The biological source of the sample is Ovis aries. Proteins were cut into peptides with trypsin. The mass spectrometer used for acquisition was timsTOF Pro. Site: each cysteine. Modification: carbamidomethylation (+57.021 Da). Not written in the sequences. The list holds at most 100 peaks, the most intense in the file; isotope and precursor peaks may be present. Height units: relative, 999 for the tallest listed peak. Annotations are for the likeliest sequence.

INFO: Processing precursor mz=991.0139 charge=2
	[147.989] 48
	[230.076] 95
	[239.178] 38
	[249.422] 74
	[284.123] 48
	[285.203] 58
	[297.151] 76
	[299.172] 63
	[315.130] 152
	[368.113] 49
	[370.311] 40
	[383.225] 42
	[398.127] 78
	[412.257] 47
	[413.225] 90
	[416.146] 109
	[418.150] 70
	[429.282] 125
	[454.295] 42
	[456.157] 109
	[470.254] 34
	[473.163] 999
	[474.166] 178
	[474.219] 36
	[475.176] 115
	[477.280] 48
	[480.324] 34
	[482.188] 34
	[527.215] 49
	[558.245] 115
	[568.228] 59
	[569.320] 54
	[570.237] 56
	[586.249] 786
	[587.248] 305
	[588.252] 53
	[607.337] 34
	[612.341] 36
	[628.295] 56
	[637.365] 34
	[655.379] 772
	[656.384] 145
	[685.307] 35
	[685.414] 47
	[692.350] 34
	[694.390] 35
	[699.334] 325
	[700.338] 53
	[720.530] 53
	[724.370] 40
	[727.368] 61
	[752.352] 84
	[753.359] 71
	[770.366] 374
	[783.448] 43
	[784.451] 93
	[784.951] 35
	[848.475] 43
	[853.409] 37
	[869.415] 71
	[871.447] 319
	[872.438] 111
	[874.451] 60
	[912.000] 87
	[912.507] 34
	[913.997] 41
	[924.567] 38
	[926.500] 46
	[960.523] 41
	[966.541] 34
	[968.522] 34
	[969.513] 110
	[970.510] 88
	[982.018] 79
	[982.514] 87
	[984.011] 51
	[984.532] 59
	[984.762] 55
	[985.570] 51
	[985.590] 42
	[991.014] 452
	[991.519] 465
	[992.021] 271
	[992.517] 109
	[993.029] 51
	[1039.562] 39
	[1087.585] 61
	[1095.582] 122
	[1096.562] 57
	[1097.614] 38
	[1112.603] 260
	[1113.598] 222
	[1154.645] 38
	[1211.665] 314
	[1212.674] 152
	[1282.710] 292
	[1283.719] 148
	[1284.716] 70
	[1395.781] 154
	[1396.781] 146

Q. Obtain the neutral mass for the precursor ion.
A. 1980.013 Da, where the mass equals 2 times (m/z − 1.00728).

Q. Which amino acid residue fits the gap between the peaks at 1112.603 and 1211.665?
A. The distance between the peaks is 99.062, which fits the residue mass of valine (V), 99.068.

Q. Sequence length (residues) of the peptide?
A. Its length is 19 residues.

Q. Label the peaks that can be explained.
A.
429.282: y4
655.379: y6 +PE
871.447: y8 +TD
984.532: y9 +I
1112.603: y10 +Q
1211.665: y11 +V
1282.710: y12 +A
1395.781: y13 +L
783.448: y15++ +GL
912.000: y18++ +AGE
230.076: b2 +(carb)-DA
416.146: b4 +GE
473.163: b5 +G
586.249: b6 +L
699.334: b7 +L
770.366: b8 +A
412.257: y4-NH3
637.365: y6-H2O
966.541: y9-H2O
1095.582: y10-NH3
398.127: b4-H2O
568.228: b6-H2O
752.352: b8-H2O
982.018: prec-H2O++
991.014: prec++
284.123: PEG internal
299.172: AVQ internal
315.130: AGEG internal
474.166: b5 M+1
587.248: b6 M+1
588.252: b6 M+2
656.384: y6 M+1
700.338: b7 M+1
753.359: b8-H2O M+1
912.507: y18++ M+1
982.514: prec-H2O++ M+1
991.519: prec++ M+1
992.021: prec++ M+2
992.517: prec++ M+3
1113.598: y10 M+1
1212.674: y11 M+1
1283.719: y12 M+1
1284.716: y12 M+2
1396.781: y13 M+1

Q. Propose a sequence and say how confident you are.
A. (carb)-DAGEGLLAVQITDPEGKPK
How sure: good, 90%